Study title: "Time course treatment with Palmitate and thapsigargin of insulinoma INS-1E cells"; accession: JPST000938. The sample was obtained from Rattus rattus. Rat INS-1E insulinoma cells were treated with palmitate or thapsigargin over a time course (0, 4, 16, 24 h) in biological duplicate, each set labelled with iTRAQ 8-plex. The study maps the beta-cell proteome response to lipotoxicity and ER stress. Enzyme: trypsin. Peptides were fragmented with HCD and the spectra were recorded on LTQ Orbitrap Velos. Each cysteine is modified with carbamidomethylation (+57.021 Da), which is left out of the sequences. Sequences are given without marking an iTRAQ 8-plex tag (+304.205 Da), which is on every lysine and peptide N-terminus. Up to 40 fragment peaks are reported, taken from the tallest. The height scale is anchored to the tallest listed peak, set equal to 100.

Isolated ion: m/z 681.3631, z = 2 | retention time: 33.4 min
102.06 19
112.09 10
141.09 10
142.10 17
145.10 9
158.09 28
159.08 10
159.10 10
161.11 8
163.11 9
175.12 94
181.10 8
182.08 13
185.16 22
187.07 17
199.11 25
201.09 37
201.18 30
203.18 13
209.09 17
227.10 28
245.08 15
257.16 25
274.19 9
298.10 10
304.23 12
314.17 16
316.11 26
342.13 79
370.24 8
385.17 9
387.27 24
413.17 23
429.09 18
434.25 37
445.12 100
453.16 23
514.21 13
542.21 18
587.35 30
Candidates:
1. EPEDAELVR (0.99)
Modified residues: only the fixed ones
Precursor error: -1.8 ppm
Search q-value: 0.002
Measured neutral mass: 1360.712 Da
Order not fixed by the main ion series: P2-D4, A5-E6
Marked peaks: y(1)+ at 175.12, y(2)+ at 274.19, y(3)+ at 387.27, y(5)+ at 587.35, b(1)+ at 434.25, y(1)-NH3+ at 158.09, y(2)-NH3+ at 257.16, y(3)-NH3+ at 370.24, internal EDA-H2O at 298.10, internal AEL at 314.17, internal EDA at 316.11, internal PED at 342.13, internal PEDA at 413.17, internal PEDAE at 542.21, immonium E at 102.06, immonium R-NH3 at 112.09